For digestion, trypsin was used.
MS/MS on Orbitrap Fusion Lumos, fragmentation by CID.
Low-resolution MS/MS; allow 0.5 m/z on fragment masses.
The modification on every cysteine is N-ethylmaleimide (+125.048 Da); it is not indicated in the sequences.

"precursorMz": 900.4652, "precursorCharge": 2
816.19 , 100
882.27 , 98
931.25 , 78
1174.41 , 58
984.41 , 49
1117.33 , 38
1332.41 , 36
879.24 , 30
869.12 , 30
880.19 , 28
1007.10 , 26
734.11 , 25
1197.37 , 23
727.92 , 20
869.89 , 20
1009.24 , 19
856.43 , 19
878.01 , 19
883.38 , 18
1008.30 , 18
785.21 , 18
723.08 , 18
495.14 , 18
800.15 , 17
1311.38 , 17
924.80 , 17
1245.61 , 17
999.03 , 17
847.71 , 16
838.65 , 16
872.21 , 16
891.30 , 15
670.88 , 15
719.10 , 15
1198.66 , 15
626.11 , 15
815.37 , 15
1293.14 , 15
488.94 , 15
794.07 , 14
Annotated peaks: 719.10 [y7] | 816.19 [y8] | 931.25 [y9] | 1117.33 [y10] | 1174.41 [y11] | 1332.41 [y13] | 815.37 [y16++] | 626.11 [b7] | 984.41 [b10] | 891.30 [p-H2O++]
Top hit: AVAIISAGWDPGSDSVVR
Certainty: 99%
Modified residues: none
Calculated monoisotopic mass: 1798.9214 Da
Error: -3.1 ppm
Explained intensity: 39%
Order taken from the database: A1-V2, A3-I5, S6-A7, G12-R18